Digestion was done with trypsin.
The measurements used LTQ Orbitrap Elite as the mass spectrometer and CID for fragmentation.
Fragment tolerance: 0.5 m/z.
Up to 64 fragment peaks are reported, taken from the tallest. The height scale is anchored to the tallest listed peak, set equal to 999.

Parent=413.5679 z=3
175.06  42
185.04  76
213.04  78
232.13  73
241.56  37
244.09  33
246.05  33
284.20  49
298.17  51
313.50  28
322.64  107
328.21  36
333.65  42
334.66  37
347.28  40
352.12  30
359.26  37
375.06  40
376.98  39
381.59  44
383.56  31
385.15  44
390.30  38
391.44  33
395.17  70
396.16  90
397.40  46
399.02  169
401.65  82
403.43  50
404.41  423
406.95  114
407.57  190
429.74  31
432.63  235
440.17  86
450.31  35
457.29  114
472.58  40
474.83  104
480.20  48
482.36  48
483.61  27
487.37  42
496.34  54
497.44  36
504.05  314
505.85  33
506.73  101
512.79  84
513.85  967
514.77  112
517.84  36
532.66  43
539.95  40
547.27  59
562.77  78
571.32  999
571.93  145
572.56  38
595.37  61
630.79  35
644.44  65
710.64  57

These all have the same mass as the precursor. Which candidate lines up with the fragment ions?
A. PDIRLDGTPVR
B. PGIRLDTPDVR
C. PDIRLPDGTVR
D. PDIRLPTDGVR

Answer: C

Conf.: 0.99
Peak assignments: 571.32 (y_10++), 513.85 (y_9++), 404.41 (b_7++), 432.63 (b_8++ or y_4), 407.57 (parent-H2O+++), 457.29 (y_8++), 322.64 (y_6++), 213.04 (b_2), 644.44 (y_6), 595.37 (b_5), 547.27 (y_5), 482.36 (b_4)